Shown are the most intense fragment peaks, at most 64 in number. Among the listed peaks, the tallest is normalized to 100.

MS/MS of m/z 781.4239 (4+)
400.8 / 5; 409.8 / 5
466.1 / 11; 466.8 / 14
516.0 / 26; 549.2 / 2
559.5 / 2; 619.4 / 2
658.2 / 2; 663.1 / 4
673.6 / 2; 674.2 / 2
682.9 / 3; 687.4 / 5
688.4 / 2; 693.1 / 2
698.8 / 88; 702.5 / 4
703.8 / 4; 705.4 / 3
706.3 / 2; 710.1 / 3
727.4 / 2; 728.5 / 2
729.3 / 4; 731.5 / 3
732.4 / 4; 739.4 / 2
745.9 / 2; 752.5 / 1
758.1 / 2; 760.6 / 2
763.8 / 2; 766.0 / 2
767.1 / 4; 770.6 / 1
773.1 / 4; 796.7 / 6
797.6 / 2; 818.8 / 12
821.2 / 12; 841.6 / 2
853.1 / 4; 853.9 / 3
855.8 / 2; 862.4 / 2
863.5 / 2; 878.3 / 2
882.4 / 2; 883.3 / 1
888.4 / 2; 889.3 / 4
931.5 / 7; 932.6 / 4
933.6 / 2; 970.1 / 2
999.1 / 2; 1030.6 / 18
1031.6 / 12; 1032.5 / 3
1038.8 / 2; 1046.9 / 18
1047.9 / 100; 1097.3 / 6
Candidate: (tmt)-SATESLLVPGYALNC(cam)TVASQAMPK(tmt)R
How sure: 0.99
Mods: a TMT 6/10/11-plex tag on the N-terminus, carbamidomethylation on C15 and a TMT 6/10/11-plex tag on K24
Molecular formula: C130[13C]8H230N34[15N]2O41S2
Theoretical neutral mass: 3121.6670 Da
Mass error: -0.2 ppm
Backbone bonds with an ion: 7 of 24
Protein match: T-complex protein 1 subunit alpha (TCP1, P12612)
Observed mass: 3121.666 Da
Peaks accounted for: b(8)(2+) = 516.0; y(17)(3+) = 698.8; b(5) = 705.4; b(12)(2+) = 710.1; y(12)(2+) = 796.7; b(6) = 818.8; y(13)(2+) = 853.1; b(7) = 931.5; b(7) isotope = 932.6; b(8) = 1030.6; b(8) isotope = 1031.6; y(7) = 1046.9

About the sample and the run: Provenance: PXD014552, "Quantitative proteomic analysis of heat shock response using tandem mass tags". Species of origin: Saccharomyces cerevisiae. Recorded for this sample: run type: fraction series; method: TMT 2-plex, multinotch SPS-MS3, Orbitrap Fusion; fraction: super-fraction 12. Fragment masses are of low resolution, good to about 0.5 m/z.